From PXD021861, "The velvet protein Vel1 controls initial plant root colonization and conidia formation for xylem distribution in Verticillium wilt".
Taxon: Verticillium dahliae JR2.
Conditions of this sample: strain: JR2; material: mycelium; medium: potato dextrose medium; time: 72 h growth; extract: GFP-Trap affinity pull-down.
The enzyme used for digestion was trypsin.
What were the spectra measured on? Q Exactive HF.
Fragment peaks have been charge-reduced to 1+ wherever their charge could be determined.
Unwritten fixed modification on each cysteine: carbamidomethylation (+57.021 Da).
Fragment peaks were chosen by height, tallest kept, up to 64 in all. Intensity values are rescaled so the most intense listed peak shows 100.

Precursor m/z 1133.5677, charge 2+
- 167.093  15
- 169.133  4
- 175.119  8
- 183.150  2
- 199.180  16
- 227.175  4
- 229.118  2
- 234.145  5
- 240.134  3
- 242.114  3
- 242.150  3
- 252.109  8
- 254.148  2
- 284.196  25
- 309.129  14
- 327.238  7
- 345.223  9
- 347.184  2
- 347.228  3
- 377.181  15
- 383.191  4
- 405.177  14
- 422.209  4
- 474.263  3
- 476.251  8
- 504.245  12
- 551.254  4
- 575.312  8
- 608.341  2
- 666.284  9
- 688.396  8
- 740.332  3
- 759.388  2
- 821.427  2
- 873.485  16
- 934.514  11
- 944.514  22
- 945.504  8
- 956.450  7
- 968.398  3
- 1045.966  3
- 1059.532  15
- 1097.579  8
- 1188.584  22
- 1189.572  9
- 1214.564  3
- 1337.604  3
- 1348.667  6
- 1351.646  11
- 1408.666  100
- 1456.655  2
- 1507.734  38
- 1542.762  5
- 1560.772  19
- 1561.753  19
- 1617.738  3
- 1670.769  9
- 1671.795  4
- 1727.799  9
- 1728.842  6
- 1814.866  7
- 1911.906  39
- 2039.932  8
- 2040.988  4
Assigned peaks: {"y1": 175.12, "y3": 345.22, "y4": 474.26, "y5": 575.31, "y6": 688.40, "y8": 873.49, "y9": 944.51, "y10": 1059.53, "y11": 1188.58, "y12": 1351.65, "y13": 1408.67, "y14": 1507.73, "y17": 1814.87, "y18": 1911.91, "y18^2": 956.45, "b2": 227.18, "b3": 284.20, "a2": 199.18, "int(PSG)": 242.11, "int(QL)": 242.15, "int(GYVG)": 377.18, "int(PSGY)": 405.18, "int(PSGYV)": 504.25}
Peptide: LIGAPSGYVGYEDAGQLTEAVR
Match probability: 99%
Modified residues: none
Chemical formula: C100H156N26O34
Explained intensity: 62%
Bonds covered: 16 of 21
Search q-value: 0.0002
Order not fixed by the main ion series: S6-Y8, G15-Q16, A20-V21